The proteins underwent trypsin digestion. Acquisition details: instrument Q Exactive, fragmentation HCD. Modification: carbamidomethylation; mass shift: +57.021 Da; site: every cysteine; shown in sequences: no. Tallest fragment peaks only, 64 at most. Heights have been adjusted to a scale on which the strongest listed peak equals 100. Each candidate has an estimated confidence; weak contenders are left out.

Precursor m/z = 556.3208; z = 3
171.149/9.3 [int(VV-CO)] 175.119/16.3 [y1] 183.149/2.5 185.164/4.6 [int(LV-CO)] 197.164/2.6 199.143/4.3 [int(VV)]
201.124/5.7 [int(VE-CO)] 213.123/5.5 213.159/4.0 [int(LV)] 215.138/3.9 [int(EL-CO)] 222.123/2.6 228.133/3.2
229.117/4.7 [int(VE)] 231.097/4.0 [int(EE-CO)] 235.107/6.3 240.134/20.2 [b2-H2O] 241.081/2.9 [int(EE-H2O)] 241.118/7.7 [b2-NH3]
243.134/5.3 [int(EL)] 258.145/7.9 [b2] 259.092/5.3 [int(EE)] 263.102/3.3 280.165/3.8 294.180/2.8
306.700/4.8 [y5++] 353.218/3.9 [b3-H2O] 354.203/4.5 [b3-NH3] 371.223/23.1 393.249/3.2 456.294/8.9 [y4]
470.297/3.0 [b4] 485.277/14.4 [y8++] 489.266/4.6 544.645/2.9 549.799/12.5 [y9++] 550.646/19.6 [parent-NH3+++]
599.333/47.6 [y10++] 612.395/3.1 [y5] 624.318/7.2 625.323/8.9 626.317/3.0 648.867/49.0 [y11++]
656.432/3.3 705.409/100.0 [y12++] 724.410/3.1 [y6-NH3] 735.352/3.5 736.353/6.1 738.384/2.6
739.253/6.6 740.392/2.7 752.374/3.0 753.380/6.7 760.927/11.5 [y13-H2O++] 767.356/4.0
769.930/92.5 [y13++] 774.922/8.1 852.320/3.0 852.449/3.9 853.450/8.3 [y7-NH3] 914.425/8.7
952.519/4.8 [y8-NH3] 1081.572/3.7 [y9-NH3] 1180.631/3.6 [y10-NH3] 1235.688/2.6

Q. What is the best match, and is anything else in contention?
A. KELVVEVEERPIAR, 99%

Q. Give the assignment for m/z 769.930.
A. m/z 769.930 = y13++; the last 13 residues (ELVVEVEERPIAR), charge 2+.

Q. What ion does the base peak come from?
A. The peak at m/z 705.409 is assigned to y12++, which represents the last 12 residues (LVVEVEERPIAR), charge 2+.